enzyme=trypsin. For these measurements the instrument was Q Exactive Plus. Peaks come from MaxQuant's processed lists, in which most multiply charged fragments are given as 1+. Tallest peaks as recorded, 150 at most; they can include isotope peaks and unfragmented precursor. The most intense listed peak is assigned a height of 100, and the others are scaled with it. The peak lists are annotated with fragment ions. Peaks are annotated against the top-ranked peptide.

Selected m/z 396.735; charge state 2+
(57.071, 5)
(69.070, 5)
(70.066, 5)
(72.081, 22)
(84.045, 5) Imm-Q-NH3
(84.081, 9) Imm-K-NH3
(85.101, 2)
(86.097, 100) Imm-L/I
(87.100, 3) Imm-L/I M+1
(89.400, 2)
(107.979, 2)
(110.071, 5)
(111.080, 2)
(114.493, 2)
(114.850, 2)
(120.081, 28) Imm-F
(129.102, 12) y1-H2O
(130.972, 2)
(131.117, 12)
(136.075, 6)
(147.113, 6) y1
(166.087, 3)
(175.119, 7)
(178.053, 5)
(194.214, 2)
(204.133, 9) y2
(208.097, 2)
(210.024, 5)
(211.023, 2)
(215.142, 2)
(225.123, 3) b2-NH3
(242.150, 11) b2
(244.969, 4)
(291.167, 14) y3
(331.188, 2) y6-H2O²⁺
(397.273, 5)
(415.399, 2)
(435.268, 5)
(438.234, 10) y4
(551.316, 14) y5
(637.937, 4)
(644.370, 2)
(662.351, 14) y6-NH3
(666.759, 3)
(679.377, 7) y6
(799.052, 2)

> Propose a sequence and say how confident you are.
IQIFSGK (0.99)

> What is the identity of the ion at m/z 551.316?
m/z 551.316 is identified as y5, representing the last 5 residues (IFSGK), charge 1+.

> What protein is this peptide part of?
Sporulation protein (BKM63_09165, A0A1J7CND1), residues 60 to 66 (not unique: other genes encoding it, 1).

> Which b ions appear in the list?
b2.

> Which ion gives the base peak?
m/z 86.097 corresponds to Imm-L/I, i.e. the immonium ion of leucine or isoleucine.